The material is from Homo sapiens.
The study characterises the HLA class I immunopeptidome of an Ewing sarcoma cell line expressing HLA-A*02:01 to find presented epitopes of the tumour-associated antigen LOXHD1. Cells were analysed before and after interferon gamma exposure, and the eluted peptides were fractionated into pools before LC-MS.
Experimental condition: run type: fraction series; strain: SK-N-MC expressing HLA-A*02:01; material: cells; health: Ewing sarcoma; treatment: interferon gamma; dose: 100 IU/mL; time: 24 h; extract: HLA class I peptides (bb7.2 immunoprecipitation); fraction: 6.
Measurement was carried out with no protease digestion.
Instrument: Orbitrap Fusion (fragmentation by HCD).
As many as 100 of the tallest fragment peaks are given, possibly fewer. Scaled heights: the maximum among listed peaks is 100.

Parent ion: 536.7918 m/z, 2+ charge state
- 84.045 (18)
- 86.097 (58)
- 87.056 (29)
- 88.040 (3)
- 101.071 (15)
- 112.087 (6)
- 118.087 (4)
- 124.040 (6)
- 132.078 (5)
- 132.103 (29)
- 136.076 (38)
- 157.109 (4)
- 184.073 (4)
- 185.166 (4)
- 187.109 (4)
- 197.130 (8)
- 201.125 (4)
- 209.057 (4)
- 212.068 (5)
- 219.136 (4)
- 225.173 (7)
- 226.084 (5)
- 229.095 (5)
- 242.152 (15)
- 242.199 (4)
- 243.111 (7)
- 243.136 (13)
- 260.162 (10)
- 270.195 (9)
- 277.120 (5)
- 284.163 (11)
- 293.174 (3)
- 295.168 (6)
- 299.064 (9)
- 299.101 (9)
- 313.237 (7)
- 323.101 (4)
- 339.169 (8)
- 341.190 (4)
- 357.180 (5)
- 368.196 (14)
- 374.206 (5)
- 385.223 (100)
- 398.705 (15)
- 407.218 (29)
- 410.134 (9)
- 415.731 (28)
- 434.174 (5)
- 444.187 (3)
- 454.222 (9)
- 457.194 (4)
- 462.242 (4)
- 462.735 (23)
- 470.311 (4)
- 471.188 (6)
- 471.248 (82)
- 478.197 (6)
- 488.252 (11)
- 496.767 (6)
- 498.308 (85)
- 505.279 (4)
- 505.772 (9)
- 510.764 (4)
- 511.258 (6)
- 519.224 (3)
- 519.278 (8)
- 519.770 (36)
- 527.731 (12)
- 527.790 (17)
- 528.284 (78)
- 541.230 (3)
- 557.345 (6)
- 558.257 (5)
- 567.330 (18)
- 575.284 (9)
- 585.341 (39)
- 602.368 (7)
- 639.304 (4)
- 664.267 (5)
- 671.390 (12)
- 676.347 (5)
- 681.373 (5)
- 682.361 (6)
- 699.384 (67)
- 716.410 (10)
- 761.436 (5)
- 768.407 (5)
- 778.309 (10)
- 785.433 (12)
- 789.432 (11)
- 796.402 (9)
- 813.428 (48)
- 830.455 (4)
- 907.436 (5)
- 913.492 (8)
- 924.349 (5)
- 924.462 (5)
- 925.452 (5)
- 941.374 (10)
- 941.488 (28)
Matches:
1. RLDISNNQL [0.75]
2. RIDLSNNQI [0.25]
Neutral mass: 1071.569 Da
Annotation, taking the likeliest candidate:
mz,ion
132.103,y1
260.162,y2
374.206,y3
488.252,y4
575.284,y5
270.195,b2
385.223,b3
498.308,b4
585.341,b5
293.174,b5++
699.384,b6
813.428,b7
407.218,b7++
941.488,b8
471.248,b8++
242.152,y2-H2O
243.136,y2-NH3
357.180,y3-NH3
558.257,y5-NH3
368.196,b3-NH3
567.330,b5-H2O
681.373,b6-H2O
682.361,b6-NH3
341.190,b6-H2O++
796.402,b7-NH3
398.705,b7-NH3++
924.462,b8-NH3
462.242,b8-H2O++
462.735,b8-NH3++
242.199,a2
470.311,a4
557.345,a5
671.390,a6
785.433,a7
913.492,a8
527.790,p-H2O++
528.284,p-NH3++
201.125,IS internal
229.095,NN internal
243.111,NQ internal
444.187,SNNQ internal
84.045,immonium Q-NH3
86.097,immonium L/I
87.056,immonium N
88.040,immonium D
101.071,immonium Q
112.087,immonium R-NH3
Probably co-isolated: GM(ox)QTTENYL, charge 2, m/z 536.73; its peaks: y2 295.168, b4 434.174, y5 639.304, b6 664.267, b7 778.309, b8 941.374